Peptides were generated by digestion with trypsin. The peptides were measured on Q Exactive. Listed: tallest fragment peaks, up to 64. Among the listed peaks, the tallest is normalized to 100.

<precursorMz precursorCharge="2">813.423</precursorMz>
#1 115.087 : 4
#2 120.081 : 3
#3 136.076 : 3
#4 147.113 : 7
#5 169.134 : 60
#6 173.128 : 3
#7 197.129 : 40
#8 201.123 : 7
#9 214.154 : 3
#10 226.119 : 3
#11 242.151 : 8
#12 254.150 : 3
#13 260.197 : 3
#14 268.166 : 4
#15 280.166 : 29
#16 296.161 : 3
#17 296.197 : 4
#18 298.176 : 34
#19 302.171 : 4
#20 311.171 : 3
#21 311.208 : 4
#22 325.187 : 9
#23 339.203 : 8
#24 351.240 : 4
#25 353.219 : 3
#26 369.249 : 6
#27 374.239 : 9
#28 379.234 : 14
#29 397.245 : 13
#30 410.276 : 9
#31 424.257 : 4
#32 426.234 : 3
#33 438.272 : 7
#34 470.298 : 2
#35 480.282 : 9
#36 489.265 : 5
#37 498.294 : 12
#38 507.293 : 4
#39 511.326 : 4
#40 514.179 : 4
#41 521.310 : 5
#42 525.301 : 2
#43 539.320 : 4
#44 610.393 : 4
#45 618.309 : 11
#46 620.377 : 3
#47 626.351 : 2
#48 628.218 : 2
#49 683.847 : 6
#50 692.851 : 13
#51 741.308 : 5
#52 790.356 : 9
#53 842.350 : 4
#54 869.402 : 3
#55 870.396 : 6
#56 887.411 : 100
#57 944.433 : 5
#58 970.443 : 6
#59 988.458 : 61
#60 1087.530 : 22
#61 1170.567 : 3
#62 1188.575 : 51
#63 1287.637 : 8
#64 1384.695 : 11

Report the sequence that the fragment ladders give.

The neutral mass calculated from the precursor m/z 813.423 and charge 2+ is 1624.831 Da.

The y series goes from the C-terminus, and its starting value is water plus a proton (19.018):
y1 147.113: +128.095 = K
y2 260.197: +113.084 = L/I
y3 374.239: +114.042 = N
y4 489.265: +115.026 = D
y5 618.309: +129.044 = E
y7 790.356: +172.047 = a gap that could be D + G
y8 887.411: +97.055 = P
y9 988.458: +101.047 = T
y10 1087.530: +99.072 = V
y11 1188.575: +101.045 = T
y12 1287.637: +99.062 = V
y13 1384.695: +97.058 = P
The last y ion falls 241.14 short of MH+, which corresponds to a gap that could be L/I + Q

b series (read from the N-terminus; start 1.007, a proton):
b ion 242.151: +241.144 = a gap that could be L/I + Q
b ion 339.203: +97.052 = P
b ion 438.272: +99.069 = V
b ion 539.320: +101.048 = T

These steps get as far as [241.144]PVTVTP[172.047]EDNLK, leaving the gaps open. Each L may be isoleucine.

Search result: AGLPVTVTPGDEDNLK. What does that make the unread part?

Gap 241.144 -> AGL (241.143)
Gap 172.047 -> GD (172.048)
The peptide's calculated mass is 1624.831 Da.

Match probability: 0.99
Peak assignments:
147.113,y1
169.134,int PV-CO
173.128,int VT-CO
197.129,int PV
201.123,int VT
214.154,a3
242.151,b3
260.197,y2
268.166,int GLP
280.166,int PVT-H2O
298.176,int PVT
302.171,int TVT
311.208,a4
339.203,b4
374.239,y3
397.245,int PVTV
410.276,a5
438.272,b5
489.265,y4
498.294,int PVTVT
511.326,a6
514.179,int PGDED
521.310,b6-H2O
539.320,b6
618.309,y5
620.377,b7-H2O
628.218,int PGDEDN
683.847,y13-H2O 2+
692.851,y13 2+
790.356,y7
869.402,y8-H2O
887.411,y8
970.443,y9-H2O
988.458,y9
1087.530,y10
1170.567,y11-H2O
1188.575,y11
1287.637,y12
1384.695,y13